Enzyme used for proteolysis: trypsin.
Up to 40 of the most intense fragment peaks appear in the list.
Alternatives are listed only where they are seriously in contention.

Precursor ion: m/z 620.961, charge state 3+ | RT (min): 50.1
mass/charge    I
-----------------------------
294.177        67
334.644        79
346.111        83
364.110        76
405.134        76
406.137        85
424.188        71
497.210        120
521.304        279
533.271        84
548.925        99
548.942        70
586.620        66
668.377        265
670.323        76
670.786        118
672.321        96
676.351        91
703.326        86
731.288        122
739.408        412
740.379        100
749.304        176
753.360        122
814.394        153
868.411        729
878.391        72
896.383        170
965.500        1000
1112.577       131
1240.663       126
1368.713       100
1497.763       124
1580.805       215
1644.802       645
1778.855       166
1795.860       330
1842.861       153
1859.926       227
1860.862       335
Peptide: SEM(+15.99)EQKFPEAFVQFK (confidence 99%)
Elemental formula: C85H125N19O26S
Theoretical neutral mass: 1859.8764 Da
Matched intensity: 66%
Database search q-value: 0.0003
Stretches of unproven order: S1-E2, V12-Q13, F14-K15
What each peak is: {"294.177": "y(2)", "346.111": "b(3)-18", "364.110": "b(3)", "497.210": "b(8)^2+", "521.304": "y(4)", "533.271": "internal EQKF", "668.377": "y(5)", "670.786": "b(11)^2+", "676.351": "y(11)-17^2+", "731.288": "b(6)-18", "739.408": "y(6)", "740.379": "y(12)-18^2+", "749.304": "b(6)", "814.394": "y(13)-17^2+", "896.383": "b(7)", "965.500": "y(8)", "1112.577": "y(9)", "1240.663": "y(10)", "1368.713": "y(11)", "1497.763": "y(12)", "1580.805": "y(13)-64", "1644.802": "y(13)", "1860.862": "prec"}